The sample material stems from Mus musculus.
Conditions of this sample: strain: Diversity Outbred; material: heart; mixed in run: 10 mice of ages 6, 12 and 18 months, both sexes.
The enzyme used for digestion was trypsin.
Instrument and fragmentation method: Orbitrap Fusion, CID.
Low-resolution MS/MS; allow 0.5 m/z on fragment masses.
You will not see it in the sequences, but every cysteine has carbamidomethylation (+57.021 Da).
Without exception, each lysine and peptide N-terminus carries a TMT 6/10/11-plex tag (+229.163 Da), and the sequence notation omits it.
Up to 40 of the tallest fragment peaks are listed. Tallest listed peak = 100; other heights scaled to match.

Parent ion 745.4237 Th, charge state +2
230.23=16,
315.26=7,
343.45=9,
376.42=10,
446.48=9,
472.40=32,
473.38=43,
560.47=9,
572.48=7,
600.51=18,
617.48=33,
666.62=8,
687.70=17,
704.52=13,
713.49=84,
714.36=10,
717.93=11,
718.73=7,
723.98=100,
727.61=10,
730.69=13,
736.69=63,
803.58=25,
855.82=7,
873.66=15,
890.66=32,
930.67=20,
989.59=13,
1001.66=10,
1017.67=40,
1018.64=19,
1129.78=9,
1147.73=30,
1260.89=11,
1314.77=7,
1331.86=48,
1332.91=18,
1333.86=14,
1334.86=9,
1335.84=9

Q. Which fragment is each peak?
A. 315.26 a1, 343.45 b1, 376.42 y1, 472.40 b2, 473.38 y2, 560.47 y3, 572.48 a3, 600.51 b3, 617.48 y4, 736.69 prec-H2O^2+, 803.58 y5, 873.66 b5, 890.66 y6, 930.67 b6, 1001.66 y7-NH3, 1017.67 b7, 1018.64 y7, 1129.78 y8-H2O, 1147.73 y8

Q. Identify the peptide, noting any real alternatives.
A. IEQSWGSPK (99%)